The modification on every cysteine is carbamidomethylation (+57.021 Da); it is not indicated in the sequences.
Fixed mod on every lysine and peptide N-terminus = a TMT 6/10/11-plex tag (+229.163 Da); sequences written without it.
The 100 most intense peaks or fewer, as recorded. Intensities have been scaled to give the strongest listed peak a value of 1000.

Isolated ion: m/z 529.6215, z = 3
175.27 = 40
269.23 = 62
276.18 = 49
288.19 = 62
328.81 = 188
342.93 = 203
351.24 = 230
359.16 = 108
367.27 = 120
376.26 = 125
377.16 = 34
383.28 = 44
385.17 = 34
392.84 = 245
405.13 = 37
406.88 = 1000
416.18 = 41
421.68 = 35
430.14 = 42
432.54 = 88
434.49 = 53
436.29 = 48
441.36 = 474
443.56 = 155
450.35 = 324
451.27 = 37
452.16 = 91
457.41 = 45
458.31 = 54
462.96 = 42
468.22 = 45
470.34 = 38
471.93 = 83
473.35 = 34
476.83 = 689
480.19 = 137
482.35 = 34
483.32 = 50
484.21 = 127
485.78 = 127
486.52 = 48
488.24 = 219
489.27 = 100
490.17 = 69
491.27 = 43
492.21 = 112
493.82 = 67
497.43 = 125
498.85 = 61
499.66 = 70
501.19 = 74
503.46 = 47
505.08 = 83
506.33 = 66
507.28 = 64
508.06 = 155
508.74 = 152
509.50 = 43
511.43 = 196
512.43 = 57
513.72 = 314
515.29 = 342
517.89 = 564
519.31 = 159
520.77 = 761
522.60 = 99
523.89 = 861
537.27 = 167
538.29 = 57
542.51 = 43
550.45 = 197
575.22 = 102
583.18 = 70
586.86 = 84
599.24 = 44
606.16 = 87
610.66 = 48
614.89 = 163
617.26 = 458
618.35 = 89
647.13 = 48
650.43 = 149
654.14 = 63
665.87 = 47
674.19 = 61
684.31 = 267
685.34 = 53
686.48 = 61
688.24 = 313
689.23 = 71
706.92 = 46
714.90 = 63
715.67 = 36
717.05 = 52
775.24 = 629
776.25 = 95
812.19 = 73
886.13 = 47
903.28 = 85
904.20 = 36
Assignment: HLGFQSAEEALR
Match probability: 99%
Mods: only the fixed ones; Chemical formula: C67[13C]4H112N19[15N]O21; Calculated monoisotopic mass: 1585.8415 Da; Precursor error: +0.7 ppm; Intensity explained: 52%; Cleavages seen: 10 of 11; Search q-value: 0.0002; Organism: Homo sapiens; Order not fixed by the main ion series: L11-R12
Peak assignments: 288.19 is y2, 342.93 is b4^2+, 359.16 is y3, 367.27 is b1, 406.88 is b5^2+, 441.36 is b6-H2O^2+, 450.35 is b6^2+, 452.16 is y8^2+ or a2, 476.83 is b7-H2O^2+, 480.19 is b2, 485.78 is b7^2+, 488.24 is y4, 519.31 is b3-H2O, 523.89 is precursor-H2O^3+, 537.27 is b3, 538.29 is b3 isotope, 550.45 is b8^2+, 599.24 is y5-H2O, 614.89 is b9^2+, 617.26 is y5, 618.35 is y5 isotope, 650.43 is b10^2+, 684.31 is b4, 685.34 is b4 isotope, 688.24 is y6, 689.23 is y6 isotope, 775.24 is y7, 776.25 is y7 isotope, 903.28 is y8, 904.20 is y8 isotope

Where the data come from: The origin of the sample is Homo sapiens. Experimental condition: run type: fraction series; material: hiPSC-derived pancreatic endocrine cells and adult pancreatic islets (mixed in TMT pool); extract: basic pH reversed-phase peptide fraction. The peptides result from digestion with trypsin. Which instrument and fragmentation? Orbitrap Fusion and CID. Expect fragment mass errors of up to 0.5 m/z.